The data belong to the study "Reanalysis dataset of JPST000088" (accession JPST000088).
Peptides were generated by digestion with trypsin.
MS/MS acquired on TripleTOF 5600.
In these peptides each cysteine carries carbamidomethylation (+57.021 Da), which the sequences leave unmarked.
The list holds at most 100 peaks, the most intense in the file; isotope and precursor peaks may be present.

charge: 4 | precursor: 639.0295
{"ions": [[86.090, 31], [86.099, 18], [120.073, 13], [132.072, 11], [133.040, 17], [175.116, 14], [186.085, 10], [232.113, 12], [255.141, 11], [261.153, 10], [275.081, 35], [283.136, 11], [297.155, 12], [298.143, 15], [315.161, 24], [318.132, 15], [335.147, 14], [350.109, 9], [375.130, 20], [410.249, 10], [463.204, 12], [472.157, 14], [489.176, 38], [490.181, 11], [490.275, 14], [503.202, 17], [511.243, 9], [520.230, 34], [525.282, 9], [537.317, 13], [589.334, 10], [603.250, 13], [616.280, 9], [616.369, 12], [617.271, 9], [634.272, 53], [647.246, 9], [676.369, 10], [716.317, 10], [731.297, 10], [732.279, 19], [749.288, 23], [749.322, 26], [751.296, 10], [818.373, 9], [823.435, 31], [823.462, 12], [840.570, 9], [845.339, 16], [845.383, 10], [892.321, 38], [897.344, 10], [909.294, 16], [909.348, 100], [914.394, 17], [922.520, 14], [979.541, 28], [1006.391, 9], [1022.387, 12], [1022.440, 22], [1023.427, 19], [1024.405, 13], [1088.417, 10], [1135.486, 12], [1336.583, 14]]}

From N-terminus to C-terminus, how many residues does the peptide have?
It contains 21 residues.

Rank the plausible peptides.
NCVDINECVLNSLLCDNGQCR
Probability correct: 0.99

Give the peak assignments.
175.12 y(1)+, 335.15 y(2)+, 463.20 y(3)+, 520.23 y(4)+, 634.27 y(5)+, 749.29 y(6)+, 909.35 y(7)+, 1135.49 y(9)+, 1336.58 y(11)+, 275.08 b(2)+, 489.18 b(4)+, 716.32 b(6)+, 845.34 b(7)+, 503.20 y(4)-NH3+, 731.30 y(6)-H2O+, 732.28 y(6)-NH3+, 892.32 y(7)-NH3+, 603.25 y(10)-NH3++, 472.16 b(4)-NH3+, 375.13 int(CVD), 86.10 imm. L/I, 490.18 b(4)+ iso1

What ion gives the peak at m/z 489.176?
Assignment for m/z 489.176: b(4)+, i.e. the first 4 residues (NCVD), charge 1+.

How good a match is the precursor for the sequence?
The theoretical value, m/z 639.0292, yields a relative error of +0.5 ppm.

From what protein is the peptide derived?
Fibrillin-1 (FBN1, P35555), residues 762 to 782.